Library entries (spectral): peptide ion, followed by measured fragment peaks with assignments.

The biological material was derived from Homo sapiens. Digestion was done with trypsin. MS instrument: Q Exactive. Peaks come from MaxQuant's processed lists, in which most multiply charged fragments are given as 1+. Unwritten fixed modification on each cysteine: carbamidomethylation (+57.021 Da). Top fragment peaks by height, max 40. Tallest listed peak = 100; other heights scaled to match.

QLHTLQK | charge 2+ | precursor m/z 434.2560
101.071 19 a1
110.071 62 imm. H
129.066 7
129.102 100 y1-18
130.086 37 y1-17
131.081 19
136.076 12
147.113 42 y1
159.077 10
167.093 7
175.119 15
195.087 14
196.144 14
197.128 15
214.155 11 a2
224.139 8 b2-18
239.113 36 int HT
240.134 8
242.185 7
258.143 13 y2-17
275.170 8 y2
334.187 9
352.198 15 b6-18^2
362.181 13 b3-17
425.249 13 parent-18^2
445.219 13
462.246 7 b4-18
463.230 16 b4-17
470.246 7
481.239 11
489.303 15 y4
530.306 7
558.303 11
575.316 7
576.315 7 b5-17
608.348 12 y5-18
626.360 26 y5
630.418 15
708.242 10
850.478 24
Posterior probability: 99%

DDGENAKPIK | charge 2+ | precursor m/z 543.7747
102.056 9 imm. E
110.071 50
112.051 11
129.102 100 y1-18
130.086 45 y1-17
139.050 8
147.112 87 y1
159.075 9 int GE-28
175.119 13
183.149 15 int PI-28
185.055 39
187.071 14 int GE
203.065 29 a2
211.144 9 int PI
231.061 59 b2
251.102 39
260.194 9 y2
288.084 34 b3
335.714 9 y6^2
357.250 58 y3
457.604 7
458.177 7
471.685 10
473.493 7
486.259 9 y9^2
494.259 7
553.276 13
566.237 8
585.177 8 b6-17
656.777 7
670.420 45 y6
790.408 12
807.404 8
809.101 8
810.347 14
856.495 33 y8
878.567 7
950.417 8
1086.536 53 parent
1100.841 9
Posterior probability: 99%